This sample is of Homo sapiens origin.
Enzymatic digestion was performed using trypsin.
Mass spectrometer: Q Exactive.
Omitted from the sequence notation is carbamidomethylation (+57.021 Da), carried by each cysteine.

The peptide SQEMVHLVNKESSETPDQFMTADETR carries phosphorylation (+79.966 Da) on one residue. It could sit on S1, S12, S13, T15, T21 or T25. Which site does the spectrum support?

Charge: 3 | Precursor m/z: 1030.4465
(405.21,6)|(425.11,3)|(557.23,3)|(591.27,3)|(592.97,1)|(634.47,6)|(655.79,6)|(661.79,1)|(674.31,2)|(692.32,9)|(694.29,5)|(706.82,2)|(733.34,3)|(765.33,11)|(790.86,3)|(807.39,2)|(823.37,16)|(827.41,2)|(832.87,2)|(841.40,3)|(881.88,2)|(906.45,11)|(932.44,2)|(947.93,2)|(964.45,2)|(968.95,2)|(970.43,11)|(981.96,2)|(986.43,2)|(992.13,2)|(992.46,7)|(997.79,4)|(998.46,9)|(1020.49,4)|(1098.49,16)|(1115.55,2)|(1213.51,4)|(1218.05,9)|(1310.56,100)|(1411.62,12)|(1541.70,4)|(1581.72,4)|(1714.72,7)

b3 at 425.11, y21++ at 1218.05 and y15 at 1714.72 can be explained by S1 but not by S12. There is a fit between b3 at 425.11, y21++ at 1218.05 and y15 at 1714.72 and S1, and none between b3 at 425.11, y21++ at 1218.05 and y15 at 1714.72 and S13. When tested against y21++ at 1218.05, y12 at 1411.62 and y15 at 1714.72, the placement at S1 holds and the placement at T15 does not. site: S1 | peptide: S[Phospho]QEMVHLVNKESSETPDQFMTADETR.

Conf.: very strong, 99%
Fragment matches: 405.21 y3 | 425.11 b3 | 557.23 b5-H3PO4 | 591.27 y5 | 655.79 y11++ | 674.31 y6-H2O | 692.32 y6 | 694.29 b6-H3PO4 | 790.86 b14-H3PO4++ | 807.39 b7-H3PO4 | 823.37 y7 | 841.40 b15-H3PO4++ | 881.88 b15-NH3++ | 906.45 b8-H3PO4 | 970.43 y8 | 986.43 y17++ | 997.79 precursor-H3PO4+++ | 1020.49 b9-H3PO4 | 1098.49 y9 | 1213.51 y10 | 1218.05 y21++ | 1310.56 y11 | 1411.62 y12 | 1714.72 y15